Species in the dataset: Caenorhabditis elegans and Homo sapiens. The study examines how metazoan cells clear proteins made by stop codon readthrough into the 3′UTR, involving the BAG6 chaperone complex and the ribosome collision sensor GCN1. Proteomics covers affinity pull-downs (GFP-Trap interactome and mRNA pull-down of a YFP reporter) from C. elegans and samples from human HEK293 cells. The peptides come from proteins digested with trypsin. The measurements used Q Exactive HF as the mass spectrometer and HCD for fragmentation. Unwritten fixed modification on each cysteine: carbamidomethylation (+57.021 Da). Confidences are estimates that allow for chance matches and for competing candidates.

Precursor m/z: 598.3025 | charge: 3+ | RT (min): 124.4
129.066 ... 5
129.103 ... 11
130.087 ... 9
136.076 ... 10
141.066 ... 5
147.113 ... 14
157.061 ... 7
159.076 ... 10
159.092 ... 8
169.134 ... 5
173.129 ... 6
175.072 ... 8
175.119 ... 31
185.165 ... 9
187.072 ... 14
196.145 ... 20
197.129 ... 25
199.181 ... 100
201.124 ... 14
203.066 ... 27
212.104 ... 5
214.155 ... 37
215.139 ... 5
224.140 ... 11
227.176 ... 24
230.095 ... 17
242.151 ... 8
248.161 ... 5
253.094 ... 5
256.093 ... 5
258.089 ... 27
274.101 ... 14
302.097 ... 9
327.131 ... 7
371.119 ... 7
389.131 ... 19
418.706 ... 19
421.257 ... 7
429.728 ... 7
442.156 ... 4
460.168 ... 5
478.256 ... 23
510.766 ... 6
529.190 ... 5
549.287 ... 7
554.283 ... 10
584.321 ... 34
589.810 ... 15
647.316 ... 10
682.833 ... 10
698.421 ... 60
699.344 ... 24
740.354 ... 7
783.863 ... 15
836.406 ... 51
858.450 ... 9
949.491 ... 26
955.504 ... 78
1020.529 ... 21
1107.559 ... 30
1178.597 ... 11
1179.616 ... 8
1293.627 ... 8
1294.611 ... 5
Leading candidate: LLSDADASALHDYFVR
ID confidence: 0.99
Mods: none | Chemical formula: C80H121N21O26 | Calculated monoisotopic mass: 1791.8792 Da | Error: +3.6 ppm | Matched intensity: 56% | Bonds covered: 13 of 15 | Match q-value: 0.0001 | Measured neutral mass: 1791.886 Da | Order not shown by the fragments: F14-V15
Assigned peaks:
199.18	a2+
836.41	y6+
584.32	y4+
175.12	y1+
1107.56	y9+
203.07	internal SD
949.49	y7+
699.34	y5+
227.18	b2+
1020.53	y8+
389.13	internal SDAD
418.71	y6++
783.86	y14++
274.10	internal SDA
187.07	internal DA
201.12	internal LS
1178.60	y10+
136.08	Y immonium
647.32	y11++
682.83	y12++
554.28	y9++
159.08	internal AS
302.10	internal DAD
1293.63	y11+
175.07	internal SD-CO
421.26	y3+
740.35	y13++
510.77	y8++
173.13	internal LS-CO
256.09	internal SDA-H2O
141.07	internal AS-H2O
253.09	internal HD